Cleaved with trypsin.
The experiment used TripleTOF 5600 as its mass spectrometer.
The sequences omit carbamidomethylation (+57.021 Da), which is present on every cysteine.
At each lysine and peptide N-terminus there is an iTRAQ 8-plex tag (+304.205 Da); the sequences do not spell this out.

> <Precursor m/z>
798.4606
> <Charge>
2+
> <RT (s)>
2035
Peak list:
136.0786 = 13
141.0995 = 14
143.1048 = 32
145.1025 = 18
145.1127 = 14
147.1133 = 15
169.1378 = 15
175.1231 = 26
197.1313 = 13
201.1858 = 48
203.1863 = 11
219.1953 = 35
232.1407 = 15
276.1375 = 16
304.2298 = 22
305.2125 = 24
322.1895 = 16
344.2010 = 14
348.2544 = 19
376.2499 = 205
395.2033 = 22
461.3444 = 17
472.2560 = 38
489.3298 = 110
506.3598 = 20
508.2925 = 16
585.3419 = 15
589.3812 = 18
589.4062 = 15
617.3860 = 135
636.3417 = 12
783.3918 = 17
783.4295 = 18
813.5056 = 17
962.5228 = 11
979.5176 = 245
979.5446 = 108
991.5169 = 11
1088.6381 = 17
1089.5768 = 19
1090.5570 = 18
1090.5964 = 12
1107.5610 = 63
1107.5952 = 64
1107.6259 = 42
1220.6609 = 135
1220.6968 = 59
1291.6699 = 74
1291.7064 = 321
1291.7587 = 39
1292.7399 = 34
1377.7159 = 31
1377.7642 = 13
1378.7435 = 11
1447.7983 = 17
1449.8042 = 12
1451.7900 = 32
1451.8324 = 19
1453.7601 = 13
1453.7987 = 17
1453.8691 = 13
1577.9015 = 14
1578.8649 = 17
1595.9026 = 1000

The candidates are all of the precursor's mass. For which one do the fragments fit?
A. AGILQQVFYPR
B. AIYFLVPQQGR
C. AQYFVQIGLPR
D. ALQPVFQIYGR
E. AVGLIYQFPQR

Best fit: D

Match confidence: confident
Assigned peaks: 232.1407 y2 +GR; 395.2033 y3 +Y; 508.2925 y4 +I; 636.3417 y5 +Q; 783.4295 y6 +F; 979.5446 y8 +PV; 1107.5952 y9 +Q; 1220.6609 y10 +L; 376.2499 b1 +A; 489.3298 b2 +L; 617.3860 b3 +Q; 813.5056 b5 +PV; 1088.6381 b7 +FQ; 962.5228 y8-NH3; 1090.5570 y9-NH3; 348.2544 a1; 461.3444 a2; 589.4062 a3; 472.2560 int QPVF; 585.3419 int PVFQI; 136.0786 imm(Y); 305.2125 cleaved tag